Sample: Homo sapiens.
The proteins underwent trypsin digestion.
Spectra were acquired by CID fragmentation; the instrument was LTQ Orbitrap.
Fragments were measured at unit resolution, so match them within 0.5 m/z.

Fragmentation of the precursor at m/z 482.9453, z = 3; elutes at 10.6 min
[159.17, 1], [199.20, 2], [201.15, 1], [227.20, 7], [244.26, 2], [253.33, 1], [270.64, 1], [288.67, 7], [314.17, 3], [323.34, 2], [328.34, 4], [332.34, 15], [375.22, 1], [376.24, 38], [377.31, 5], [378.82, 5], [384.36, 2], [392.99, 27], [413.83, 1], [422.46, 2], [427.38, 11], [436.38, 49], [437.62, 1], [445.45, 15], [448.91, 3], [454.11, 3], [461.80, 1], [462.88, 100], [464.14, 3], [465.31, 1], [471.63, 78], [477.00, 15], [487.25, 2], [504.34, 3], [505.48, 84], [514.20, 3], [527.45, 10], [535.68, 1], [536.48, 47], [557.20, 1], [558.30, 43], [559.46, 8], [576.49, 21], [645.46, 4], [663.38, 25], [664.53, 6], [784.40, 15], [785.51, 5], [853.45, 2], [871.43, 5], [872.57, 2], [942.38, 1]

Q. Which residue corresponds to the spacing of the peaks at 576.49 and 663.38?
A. The distance between the peaks is 86.89, which fits the residue mass of serine (S), 87.03.

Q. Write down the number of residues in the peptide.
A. It has 9 residues.

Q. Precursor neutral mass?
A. Neutral mass = 3 × (m/z − 1.00728) = 1445.814 Da.

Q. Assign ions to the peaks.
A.
y1 +K[TMT6plex] 376.24
y2 +E 505.48
y3 +A 576.49
y3++ 288.67
y4 +S 663.38
y4++ 332.34
y6++ +PE 445.45
b3 +[TMT6plex]-LSQ 558.30
b4++ +P 328.34
b5 +E 784.40
b5++ 392.99
b6 +S 871.43
b6++ 436.38
b7++ +A 471.63
b8++ +E 536.48
y4-H2O++ 323.34
b6-H2O++ 427.38
b7-H2O++ 462.88
b8-H2O++ 527.45
precursor-H2O+++ 477.00
y1 isotope 377.31
b3 isotope 559.46
y4 isotope 664.53
b5 isotope 785.51
b6 isotope 872.57

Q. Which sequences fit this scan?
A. [TMT6plex]-LSQPESAEK[TMT6plex]
Confidence in the match: very high